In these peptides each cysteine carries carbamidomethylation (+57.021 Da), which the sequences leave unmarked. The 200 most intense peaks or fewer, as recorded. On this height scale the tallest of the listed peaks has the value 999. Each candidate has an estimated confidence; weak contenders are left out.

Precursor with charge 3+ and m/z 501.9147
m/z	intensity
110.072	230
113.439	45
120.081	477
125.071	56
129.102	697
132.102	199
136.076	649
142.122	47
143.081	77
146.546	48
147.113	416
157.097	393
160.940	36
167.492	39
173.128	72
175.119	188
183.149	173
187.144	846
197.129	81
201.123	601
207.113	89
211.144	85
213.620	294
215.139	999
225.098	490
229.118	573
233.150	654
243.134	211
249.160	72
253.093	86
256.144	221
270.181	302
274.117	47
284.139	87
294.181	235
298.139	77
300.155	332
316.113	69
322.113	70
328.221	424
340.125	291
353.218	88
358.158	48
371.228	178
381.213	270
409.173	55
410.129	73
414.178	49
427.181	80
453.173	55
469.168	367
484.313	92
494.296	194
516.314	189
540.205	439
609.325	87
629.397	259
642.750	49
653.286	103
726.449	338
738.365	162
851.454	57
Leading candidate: SHDEALIEDLSFK - 0.99
Calculated mass: 1502.7253 Da
Species: Saccharomyces cerevisiae
Observed mass: 1502.722 Da
Order not shown by the fragments: S1-H2
Fragment ions:
110.072: H immonium
120.081: F immonium
129.102: y1-H2O
147.113: y1
225.098: b2
294.181: y2
316.113: internal-DEA
322.113: b3-H2O
340.125: b3
358.158: internal-IED
381.213: y3
453.173: internal-HDEA
469.168: b4
494.296: y4
540.205: b5
609.325: y5
653.286: b6
738.365: y6
851.454: y7

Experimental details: Taxonomy: Saccharomyces cerevisiae. Recorded for this sample: medium: YPD. Enzymatic digestion was performed using trypsin. The measurements were made on Q Exactive HF.